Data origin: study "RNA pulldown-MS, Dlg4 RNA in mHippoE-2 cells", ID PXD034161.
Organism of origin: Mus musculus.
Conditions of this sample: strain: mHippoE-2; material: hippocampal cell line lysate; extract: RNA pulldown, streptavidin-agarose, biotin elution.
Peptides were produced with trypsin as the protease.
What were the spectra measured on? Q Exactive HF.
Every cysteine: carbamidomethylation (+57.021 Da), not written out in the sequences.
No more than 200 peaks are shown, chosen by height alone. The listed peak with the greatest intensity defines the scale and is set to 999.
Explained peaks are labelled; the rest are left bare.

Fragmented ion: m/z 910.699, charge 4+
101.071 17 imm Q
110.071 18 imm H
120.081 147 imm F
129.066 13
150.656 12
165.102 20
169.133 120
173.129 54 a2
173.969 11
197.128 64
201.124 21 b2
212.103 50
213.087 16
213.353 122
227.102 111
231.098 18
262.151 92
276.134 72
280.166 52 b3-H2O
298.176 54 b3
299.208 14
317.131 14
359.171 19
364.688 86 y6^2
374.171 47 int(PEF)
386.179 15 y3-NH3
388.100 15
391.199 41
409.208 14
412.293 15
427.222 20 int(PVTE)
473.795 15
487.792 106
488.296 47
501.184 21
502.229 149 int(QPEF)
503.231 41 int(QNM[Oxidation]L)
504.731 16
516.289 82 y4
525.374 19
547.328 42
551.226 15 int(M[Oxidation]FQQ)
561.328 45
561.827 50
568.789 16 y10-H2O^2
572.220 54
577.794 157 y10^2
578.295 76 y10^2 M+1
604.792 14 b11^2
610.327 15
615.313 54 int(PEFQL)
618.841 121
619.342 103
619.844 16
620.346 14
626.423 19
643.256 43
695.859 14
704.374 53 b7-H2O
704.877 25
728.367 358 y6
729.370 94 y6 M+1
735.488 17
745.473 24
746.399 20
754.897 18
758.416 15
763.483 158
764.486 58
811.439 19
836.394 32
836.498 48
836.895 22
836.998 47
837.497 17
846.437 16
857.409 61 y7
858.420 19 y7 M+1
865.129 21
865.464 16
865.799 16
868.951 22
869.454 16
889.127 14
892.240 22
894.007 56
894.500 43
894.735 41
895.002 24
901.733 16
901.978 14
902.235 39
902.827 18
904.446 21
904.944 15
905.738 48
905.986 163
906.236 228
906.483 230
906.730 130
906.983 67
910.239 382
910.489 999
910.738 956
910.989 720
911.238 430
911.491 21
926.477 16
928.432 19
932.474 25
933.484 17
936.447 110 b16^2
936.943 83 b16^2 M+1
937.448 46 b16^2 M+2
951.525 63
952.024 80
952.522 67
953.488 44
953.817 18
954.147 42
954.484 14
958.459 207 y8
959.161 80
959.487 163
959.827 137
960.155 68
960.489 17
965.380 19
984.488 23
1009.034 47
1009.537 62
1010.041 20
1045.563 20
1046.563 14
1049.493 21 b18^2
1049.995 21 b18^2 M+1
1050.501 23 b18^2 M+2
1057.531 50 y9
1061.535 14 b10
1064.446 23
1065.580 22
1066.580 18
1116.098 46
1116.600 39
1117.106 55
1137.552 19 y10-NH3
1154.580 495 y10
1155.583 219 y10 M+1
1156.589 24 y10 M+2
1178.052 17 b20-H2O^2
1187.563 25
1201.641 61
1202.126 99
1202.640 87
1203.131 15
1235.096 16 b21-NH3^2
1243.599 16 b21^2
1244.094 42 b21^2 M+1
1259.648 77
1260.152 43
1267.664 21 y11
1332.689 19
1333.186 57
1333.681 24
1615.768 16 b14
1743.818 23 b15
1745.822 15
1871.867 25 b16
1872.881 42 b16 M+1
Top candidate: SLPVHTSPQNM[Oxidation]LM[Oxidation]FQQPEFQLPVTEPDINNR
Est. probability: 0.90
Modifications: oxidation on M11 and oxidation on M13
Formula: C159H247N43O51S2
Share of listed intensity explained: 27%
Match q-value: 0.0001
Order not shown by the fragments: S1-L2, V4-N10, L12-F14, P17-E18, F19-Q20, P26-D27, I28-R31